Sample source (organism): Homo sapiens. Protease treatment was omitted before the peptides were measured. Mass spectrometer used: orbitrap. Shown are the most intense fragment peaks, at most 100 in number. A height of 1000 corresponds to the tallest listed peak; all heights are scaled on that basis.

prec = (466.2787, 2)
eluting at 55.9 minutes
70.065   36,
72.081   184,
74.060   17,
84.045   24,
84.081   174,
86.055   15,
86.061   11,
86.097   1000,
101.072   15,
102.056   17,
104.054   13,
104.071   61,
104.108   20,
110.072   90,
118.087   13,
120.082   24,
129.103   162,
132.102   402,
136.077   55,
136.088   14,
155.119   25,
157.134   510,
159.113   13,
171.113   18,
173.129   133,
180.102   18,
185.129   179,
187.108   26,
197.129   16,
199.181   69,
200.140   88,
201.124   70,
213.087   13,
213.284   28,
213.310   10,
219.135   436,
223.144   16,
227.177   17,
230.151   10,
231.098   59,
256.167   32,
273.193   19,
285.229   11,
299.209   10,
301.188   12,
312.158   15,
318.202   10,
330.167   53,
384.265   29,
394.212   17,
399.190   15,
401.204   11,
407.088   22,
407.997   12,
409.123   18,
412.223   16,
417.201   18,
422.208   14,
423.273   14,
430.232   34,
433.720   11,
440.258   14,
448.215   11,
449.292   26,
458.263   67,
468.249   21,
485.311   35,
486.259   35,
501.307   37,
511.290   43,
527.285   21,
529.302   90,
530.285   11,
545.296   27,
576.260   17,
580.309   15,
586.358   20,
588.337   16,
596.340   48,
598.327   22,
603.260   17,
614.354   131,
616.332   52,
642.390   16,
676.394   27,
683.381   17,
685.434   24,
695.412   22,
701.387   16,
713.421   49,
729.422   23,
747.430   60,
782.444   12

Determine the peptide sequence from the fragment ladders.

The 2+ precursor at m/z 466.2787 corresponds to a neutral mass of 930.543 Da.

Stepping through the y ions from the C-terminus, beginning from water plus a proton (19.018):
y1 132.102: +113.084 = L/I
y2 219.135: +87.033 = S
y3 318.202: +99.067 = V
y? 676.394: +358.192 = unidentified residues
y? 747.430: +71.036 = A
From the final y ion to the whole peptide (MH+): 184.12 = a gap consistent with A + L/I

The b series is read from the N-terminus and starts from a proton (1.007):
b2 185.129: +184.122 = a gap consistent with A + L/I
b3 256.167: +71.038 = A
b4 384.265: +128.098 = K
b5 485.311: +101.046 = T
b6 614.354: +129.043 = E
b7 713.421: +99.067 = V
Interval from the last b ion to the full peptide (MH+ less H2O): 200.12 = a gap consistent with L/I + S, or T + V

Sequence with mass gaps: {184.122}AKTEVSL. Leu and Ile weigh the same, so both are written L.

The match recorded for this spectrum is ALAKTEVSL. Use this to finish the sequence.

Gap 184.122 -> AL (184.121)
Total: 930.539 Da calculated, 930.543 Da from the precursor.

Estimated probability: 99%
Fragment matches: 132.10 -> y1, 219.14 -> y2, 318.20 -> y3, 676.39 -> y6, 747.43 -> y7, 185.13 -> b2, 256.17 -> b3, 384.27 -> b4, 485.31 -> b5, 614.35 -> b6, 713.42 -> b7, 201.12 -> y2-H2O, 530.29 -> y5-H2O, 729.42 -> y7-H2O, 596.34 -> b6-H2O, 695.41 -> b7-H2O, 782.44 -> b8-H2O, 157.13 -> a2, 586.36 -> a6, 159.11 -> int VS-CO, 187.11 -> int VS, 200.14 -> int AK, 213.09 -> int TE-H2O, 230.15 -> int KT, 231.10 -> int TE, 301.19 -> int AKT, 312.16 -> int TEV-H2O, 330.17 -> int TEV, 417.20 -> int TEVS, 430.23 -> int AKTE, 458.26 -> int KTEV, 72.08 -> V immonium, 74.06 -> T immonium, 84.05 -> E-H2O immonium, 84.08 -> K-NH3 immonium, 86.10 -> L/I immonium, 102.06 -> E immonium